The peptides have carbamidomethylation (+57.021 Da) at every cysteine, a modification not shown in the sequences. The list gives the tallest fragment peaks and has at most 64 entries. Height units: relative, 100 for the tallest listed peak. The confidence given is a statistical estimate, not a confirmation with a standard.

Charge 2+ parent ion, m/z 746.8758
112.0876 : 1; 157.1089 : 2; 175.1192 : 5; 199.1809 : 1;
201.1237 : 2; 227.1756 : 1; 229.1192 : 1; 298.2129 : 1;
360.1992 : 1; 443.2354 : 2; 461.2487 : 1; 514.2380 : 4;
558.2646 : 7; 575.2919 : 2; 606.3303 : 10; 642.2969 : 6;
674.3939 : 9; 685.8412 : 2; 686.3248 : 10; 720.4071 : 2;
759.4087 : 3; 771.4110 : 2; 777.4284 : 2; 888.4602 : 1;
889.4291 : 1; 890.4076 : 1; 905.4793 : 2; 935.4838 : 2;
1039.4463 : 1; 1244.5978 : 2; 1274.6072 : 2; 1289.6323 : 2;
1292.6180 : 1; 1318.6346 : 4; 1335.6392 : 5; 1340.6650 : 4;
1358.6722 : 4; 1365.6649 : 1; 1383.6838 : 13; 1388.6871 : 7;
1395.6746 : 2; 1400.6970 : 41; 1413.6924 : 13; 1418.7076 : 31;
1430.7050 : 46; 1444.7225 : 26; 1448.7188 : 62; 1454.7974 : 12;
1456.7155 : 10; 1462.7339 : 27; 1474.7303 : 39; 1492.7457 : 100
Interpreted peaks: 175.1192 y1, 360.1992 y3, 461.2487 y4, 575.2919 y5, 1039.4463 y9, 227.1756 b2, 298.2129 b3, 1318.6346 b13, 157.1089 y1-H2O, 443.2354 y4-H2O, 558.2646 y5-NH3, 199.1809 a2, 1492.7457 precursor, 112.0876 immonium R-NH3
Proposed peptide: LLAVGPLSENTGQR + a calcium ion in place of two protons (+37.947 Da) (site open) (weak, 40%)
Measured neutral mass: 1491.737 Da

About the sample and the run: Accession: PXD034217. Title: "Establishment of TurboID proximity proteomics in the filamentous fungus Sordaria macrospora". The sample is from Sordaria macrospora. Conditions of this sample: material: mycelium; medium: Sordaria Westergaard's medium with 50 nM biotin and 40 mg/L arginine; time: 4 days growth; treatment: biotin boost 10 µM, 30 min; extract: biotin affinity purification (Strep-Tactin). The digest was prepared with trypsin. The peptides were measured on Q Exactive HF. Note that fragments of known charge are reported as if singly charged.